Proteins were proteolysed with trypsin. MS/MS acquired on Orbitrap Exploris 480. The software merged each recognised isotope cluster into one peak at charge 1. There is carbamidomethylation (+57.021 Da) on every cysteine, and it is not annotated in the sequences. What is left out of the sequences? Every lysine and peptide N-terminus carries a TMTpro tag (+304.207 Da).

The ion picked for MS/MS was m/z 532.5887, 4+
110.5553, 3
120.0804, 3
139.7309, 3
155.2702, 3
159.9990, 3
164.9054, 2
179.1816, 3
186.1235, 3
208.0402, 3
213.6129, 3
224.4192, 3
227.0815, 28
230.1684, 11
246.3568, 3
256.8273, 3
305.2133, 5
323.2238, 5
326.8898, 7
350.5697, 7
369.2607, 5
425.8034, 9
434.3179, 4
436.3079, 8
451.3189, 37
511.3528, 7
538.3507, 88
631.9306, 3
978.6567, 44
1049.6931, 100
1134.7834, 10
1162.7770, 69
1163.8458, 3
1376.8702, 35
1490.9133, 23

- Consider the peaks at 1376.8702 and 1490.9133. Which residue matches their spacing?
  The two peaks differ by 114.0431; this matches asparagine (N), residue mass 114.0429.

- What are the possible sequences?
  #1 KLQALVDNVSK (99%)

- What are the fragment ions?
  cleaved tag (305.2133), b1²⁺ (369.2607), b2²⁺ (425.8034), y1 (451.3189), y2 (538.3507), b3 (978.6567), b4 (1049.6931), a5 (1134.7834), b5 (1162.7770), b7 (1376.8702), b8 (1490.9133)

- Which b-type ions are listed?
  b1, b2, b3, b4, b5, b7 and b8.

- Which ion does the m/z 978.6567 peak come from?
  For m/z 978.6567, the assignment is b3: the first 3 residues (KLQ), charge 1+.